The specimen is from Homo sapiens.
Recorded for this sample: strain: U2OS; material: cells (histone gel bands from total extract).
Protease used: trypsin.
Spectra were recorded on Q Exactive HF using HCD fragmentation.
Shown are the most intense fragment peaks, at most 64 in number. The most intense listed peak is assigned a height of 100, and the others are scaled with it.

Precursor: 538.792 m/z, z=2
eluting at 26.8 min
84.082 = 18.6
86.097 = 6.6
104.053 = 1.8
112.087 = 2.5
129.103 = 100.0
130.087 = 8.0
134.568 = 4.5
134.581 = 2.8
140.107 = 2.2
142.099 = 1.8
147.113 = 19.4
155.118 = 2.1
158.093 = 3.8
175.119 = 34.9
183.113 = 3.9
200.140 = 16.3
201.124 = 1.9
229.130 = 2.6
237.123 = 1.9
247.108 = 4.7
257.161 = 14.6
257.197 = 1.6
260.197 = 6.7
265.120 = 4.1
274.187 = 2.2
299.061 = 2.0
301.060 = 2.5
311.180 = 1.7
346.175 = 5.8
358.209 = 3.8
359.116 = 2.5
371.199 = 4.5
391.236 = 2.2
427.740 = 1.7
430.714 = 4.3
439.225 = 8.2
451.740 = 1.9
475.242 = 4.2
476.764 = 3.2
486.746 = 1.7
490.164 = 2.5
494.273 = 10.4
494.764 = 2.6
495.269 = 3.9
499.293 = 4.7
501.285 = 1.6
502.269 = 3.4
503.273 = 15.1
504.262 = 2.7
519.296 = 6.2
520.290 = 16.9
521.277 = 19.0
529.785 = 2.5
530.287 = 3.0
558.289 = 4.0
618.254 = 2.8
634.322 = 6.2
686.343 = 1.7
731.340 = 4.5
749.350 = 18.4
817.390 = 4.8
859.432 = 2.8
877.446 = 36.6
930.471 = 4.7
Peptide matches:
1. AKKDDQMLK | 99%
Modified residues: none | Chemical formula: C45H81N13O15S | Calculated monoisotopic mass: 1075.5696 Da | Bonds covered: 8 of 8 | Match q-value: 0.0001 | Protein: Importin subunit alpha-1 (KPNA2, P52292) | Taxon: Homo sapiens | Neutral mass: 1075.569 Da | Residues whose order the peaks leave open: none
Peaks accounted for:
84.082 → immonium K-NH3
86.097 → immonium L/I
104.053 → immonium M
129.103 → y1-H2O
130.087 → y1-NH3
147.113 → y1
183.113 → b2-NH3
200.140 → b2
257.197 → internal-KK
260.197 → y2
391.236 → y3
430.714 → y7-NH3^2
439.225 → y7^2
490.164 → internal-DDQM
494.273 → y8-H2O^2
494.764 → y8-NH3^2
501.285 → y4-H2O
502.269 → y4-NH3
503.273 → y8^2
519.296 → y4
529.785 → parent-H2O^2
530.287 → parent-H2O^2 13C
558.289 → b5
634.322 → y5
686.343 → b6
731.340 → y6-H2O
749.350 → y6
817.390 → b7
859.432 → y7-H2O
877.446 → y7
930.471 → b8